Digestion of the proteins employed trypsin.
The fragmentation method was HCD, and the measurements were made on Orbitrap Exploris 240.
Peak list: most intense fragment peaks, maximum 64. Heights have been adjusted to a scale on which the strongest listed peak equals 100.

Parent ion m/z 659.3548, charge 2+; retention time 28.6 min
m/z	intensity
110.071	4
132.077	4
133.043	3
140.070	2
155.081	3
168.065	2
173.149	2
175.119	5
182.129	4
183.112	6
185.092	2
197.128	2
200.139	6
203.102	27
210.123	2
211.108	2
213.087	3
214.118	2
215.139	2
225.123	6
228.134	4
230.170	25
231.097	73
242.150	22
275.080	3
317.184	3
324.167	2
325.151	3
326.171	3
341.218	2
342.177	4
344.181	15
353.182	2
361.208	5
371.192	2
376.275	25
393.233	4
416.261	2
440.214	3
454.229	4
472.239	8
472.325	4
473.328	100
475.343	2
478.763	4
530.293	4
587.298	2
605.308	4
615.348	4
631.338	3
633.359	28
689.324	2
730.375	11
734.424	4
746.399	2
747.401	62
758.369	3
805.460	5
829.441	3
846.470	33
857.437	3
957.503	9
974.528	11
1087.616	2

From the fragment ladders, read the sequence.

The uncharged mass of the precursor at m/z 659.3548 (2+) is 1316.695 Da.

y fragments, read from the C-terminus, starting with one water and one proton (19.018):
y1 376.275: +357.257 = K(+229.16)
y2 473.328: +97.053 = P
y3 633.359: +160.031 = C(+57.02)
y4 747.401: +114.042 = N
y5 846.470: +99.069 = V
y6 974.528: +128.058 = Q
y7 1087.616: +113.088 = L/I
Delta mass, final y ion to intact peptide (MH+): 230.09 = a gap consistent with E + T

The b ladder begins at 1.007 (a proton) and is read from the N-terminus:
b2 231.097: +230.090 = a gap consistent with E + T, or M + V
b3 344.181: +113.084 = L/I
b4 472.239: +128.058 = Q

So far the sequence reads <gap 230.090>LQVNC(cam)PK(tmt), with masses in place of the unread parts. Mass does not tell L from I, so L stands for either.

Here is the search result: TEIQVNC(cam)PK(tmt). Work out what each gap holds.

230.090: TE, 230.090 by calculation
Whole peptide: calculated 1316.696 Da, measured 1316.695.

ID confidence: 99%
Assigned peaks: [(133.043, "C(cam) immonium"), (200.139, "internal QV-CO"), (203.102, "a2"), (213.087, "b2-H2O"), (214.118, "internal VN"), (228.134, "internal QV"), (230.170, "tag ion"), (231.097, "b2"), (242.150, "internal IQ"), (275.080, "internal NC(cam)"), (326.171, "b3-H2O"), (341.218, "internal IQV"), (342.177, "internal QVN"), (344.181, "b3"), (353.182, "internal EIQ-H2O"), (371.192, "internal EIQ"), (376.275, "y1"), (454.229, "b4-H2O"), (472.239, "b4"), (473.328, "y2"), (615.348, "y3-H2O"), (633.359, "y3"), (730.375, "y4-NH3"), (747.401, "y4"), (829.441, "y5-NH3"), (846.470, "y5"), (957.503, "y6-NH3"), (974.528, "y6"), (1087.616, "y7")]